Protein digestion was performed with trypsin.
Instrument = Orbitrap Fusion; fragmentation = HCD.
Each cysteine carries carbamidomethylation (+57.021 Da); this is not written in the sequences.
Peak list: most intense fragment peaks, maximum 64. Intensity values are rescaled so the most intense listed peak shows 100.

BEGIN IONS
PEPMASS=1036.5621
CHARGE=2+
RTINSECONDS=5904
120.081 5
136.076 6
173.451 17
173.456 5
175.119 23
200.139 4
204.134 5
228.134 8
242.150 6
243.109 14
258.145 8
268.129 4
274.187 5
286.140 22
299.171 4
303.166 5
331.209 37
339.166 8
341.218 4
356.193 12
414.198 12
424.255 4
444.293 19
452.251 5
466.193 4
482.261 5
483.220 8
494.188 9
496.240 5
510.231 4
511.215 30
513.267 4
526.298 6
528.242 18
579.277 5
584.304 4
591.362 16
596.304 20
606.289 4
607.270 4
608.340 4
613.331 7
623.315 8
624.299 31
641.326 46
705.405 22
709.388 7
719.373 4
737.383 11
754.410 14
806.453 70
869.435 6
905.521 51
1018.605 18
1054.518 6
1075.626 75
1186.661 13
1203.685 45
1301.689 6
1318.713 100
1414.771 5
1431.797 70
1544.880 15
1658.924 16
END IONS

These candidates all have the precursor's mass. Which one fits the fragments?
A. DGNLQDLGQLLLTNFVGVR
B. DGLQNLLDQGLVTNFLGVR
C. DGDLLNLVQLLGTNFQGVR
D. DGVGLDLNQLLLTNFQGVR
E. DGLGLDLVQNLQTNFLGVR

It's B: DGLQNLLDQGLVTNFLGVR.

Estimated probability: 99%
Assigned peaks: 175.12 y1 | 274.19 y2 | 331.21 y3 | 444.29 y4 | 591.36 y5 | 705.41 y6 | 806.45 y7 | 905.52 y8 | 1018.61 y9 | 1075.63 y10 | 1203.69 y11 | 1318.71 y12 | 1431.80 y13 | 1544.88 y14 | 1658.92 y15 | 286.14 b3 | 414.20 b4 | 528.24 b5 | 641.33 b6 | 754.41 b7 | 869.44 b8 | 1054.52 b10 | 1186.66 y11-NH3 | 1301.69 y12-NH3 | 1414.77 y13-NH3 | 268.13 b3-H2O | 510.23 b5-H2O | 511.22 b5-NH3 | 623.32 b6-H2O | 624.30 b6-NH3 | 737.38 b7-NH3 | 258.15 a3 | 613.33 a6 | 200.14 internal-NL-CO | 228.13 internal-NL | 242.15 internal-LQ | 243.11 internal-QN | 299.17 internal-GLQ | 341.22 internal-NLL | 356.19 internal-LQN | 120.08 immonium F